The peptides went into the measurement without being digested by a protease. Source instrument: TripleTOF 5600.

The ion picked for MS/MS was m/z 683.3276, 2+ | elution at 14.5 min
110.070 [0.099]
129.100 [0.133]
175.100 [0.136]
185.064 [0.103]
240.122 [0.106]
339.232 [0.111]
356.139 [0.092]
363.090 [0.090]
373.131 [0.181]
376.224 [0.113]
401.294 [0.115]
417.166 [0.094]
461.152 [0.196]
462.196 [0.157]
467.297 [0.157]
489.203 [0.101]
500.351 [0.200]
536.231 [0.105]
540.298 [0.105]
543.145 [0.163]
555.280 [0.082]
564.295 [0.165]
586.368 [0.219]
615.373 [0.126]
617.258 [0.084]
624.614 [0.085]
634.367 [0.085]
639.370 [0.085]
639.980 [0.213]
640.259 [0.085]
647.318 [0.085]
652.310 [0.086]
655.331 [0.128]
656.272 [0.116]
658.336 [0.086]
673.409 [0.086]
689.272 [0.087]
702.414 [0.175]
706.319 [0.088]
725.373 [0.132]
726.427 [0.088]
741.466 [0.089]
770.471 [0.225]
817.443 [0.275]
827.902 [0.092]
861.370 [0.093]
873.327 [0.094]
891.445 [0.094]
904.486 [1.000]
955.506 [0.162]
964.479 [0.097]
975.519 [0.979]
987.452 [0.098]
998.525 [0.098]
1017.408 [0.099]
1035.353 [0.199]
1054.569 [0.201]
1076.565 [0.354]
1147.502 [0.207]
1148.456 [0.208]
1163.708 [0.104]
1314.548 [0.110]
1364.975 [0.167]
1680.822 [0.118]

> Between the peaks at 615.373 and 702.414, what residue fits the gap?
Observed difference: 87.041. Matching residue: serine (S). Residue mass: 87.032.

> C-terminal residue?
Arginine, symbol R.

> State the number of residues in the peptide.
A total of 13 residues.

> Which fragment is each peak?
| m/z | ion |
|---|---|
| 401.294 | y(3) +LIR |
| 500.351 | y(4) +V |
| 615.373 | y(5) +D |
| 702.414 | y(6) +S |
| 817.443 | y(7) +D |
| 904.486 | y(8) +S |
| 975.519 | y(9) +A |
| 1076.565 | y(10) +T |
| 462.196 | b(5) |
| 185.064 | b(2)-H2O |
| 373.131 | b(4)-H2O |
| 417.166 | int(DSDV) |

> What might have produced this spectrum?
#1 DSSTASDSDVLIR, 0.99